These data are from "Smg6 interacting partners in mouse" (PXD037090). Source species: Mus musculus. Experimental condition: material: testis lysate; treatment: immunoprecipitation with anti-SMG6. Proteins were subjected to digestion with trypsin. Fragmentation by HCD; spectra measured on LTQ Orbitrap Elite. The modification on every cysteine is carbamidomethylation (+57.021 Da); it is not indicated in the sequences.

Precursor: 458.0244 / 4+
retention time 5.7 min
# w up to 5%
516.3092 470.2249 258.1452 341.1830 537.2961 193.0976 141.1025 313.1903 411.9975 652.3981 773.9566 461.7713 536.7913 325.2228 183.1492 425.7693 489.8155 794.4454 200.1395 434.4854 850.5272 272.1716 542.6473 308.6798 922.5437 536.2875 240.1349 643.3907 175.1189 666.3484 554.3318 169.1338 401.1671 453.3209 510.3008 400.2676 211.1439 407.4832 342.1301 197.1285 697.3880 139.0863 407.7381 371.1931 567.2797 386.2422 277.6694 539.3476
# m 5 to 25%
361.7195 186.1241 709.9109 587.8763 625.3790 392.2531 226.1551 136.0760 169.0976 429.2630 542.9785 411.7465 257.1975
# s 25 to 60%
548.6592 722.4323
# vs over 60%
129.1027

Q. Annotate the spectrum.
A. y1 at 175.1189 | y2 at 272.1716 | y3 at 400.2676 | y5 at 625.3790 | y5^2 at 313.1903 | y6 at 722.4323 | y6^2 at 361.7195 | y7 at 850.5272 | y7^2 at 425.7693 | y8^2 at 489.8155 | y9^2 at 539.3476 | y10^2 at 587.8763 | y10^3 at 392.2531 | y11^2 at 652.3981 | y12^2 at 709.9109 | y13^2 at 773.9566 | y13^3 at 516.3092 | y14^3 at 548.6592 | y14^4 at 411.7465 | b2 at 186.1241 | b10^2 at 554.3318 | y11-H2O^2 at 643.3907 | b2-NH3 at 169.0976 | int PV-CO at 169.1338 | int PV at 197.1285 | int KP at 226.1551 | int KK at 257.1975 | int PVK at 325.2228 | int PKD at 341.1830 | int DEP at 342.1301 | int PVKK at 453.3209 | int PKDE at 470.2249 | int PKDEP at 567.2797 | int PKDEPV at 666.3484 | y14^4 M+1 at 411.9975

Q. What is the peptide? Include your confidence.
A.
- GKPKDEPVKKPPQKPR - 99%